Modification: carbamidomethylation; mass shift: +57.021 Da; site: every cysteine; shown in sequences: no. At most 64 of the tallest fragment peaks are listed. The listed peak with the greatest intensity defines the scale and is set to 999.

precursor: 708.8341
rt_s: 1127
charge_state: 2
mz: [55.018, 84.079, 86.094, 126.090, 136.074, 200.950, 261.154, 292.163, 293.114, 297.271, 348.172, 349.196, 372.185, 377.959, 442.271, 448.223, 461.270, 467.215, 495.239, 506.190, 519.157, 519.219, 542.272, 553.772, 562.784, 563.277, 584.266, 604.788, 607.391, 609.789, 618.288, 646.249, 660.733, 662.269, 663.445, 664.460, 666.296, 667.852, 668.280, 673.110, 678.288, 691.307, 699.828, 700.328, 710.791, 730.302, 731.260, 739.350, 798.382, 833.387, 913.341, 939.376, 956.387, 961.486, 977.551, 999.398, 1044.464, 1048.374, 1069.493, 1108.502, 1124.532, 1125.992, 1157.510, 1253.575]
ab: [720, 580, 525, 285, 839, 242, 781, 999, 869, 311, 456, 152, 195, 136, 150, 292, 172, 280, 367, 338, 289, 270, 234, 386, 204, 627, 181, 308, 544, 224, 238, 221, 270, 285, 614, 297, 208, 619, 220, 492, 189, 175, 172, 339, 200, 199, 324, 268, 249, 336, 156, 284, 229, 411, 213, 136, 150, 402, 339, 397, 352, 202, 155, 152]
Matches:
1. YEYKEENLSNK (confidence 0.99)
Chemical formula: C62H93N15O23; Precursor mass error: -2.3 ppm; Explained intensity: 32%; Stretches of unproven order: Y1-E2, E5-N7, N10-K11
Ion assignments: [(84.079, "imm. K-NH3"), (86.094, "imm. L/I"), (136.074, "imm. Y"), (261.154, "y_2"), (293.114, "b_2"), (461.270, "y_4"), (553.772, "y_9-H2O++"), (562.784, "y_9++"), (584.266, "b_4"), (618.288, "y_10-H2O++"), (699.828, "precursor-H2O++"), (700.328, "precursor-NH3++"), (833.387, "y_7"), (939.376, "b_7-NH3"), (956.387, "b_7"), (961.486, "y_8"), (1069.493, "b_8")]

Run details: Sample source (organism): Morus alba. Sample conditions: material: suspension culture cells; extract: total protein, phenol extraction, tryptic digest. Peptides were generated by digestion with trypsin. The mass spectrometer used was 6550 iFunnel Q-TOF LC/MS, with CID as the fragmentation method.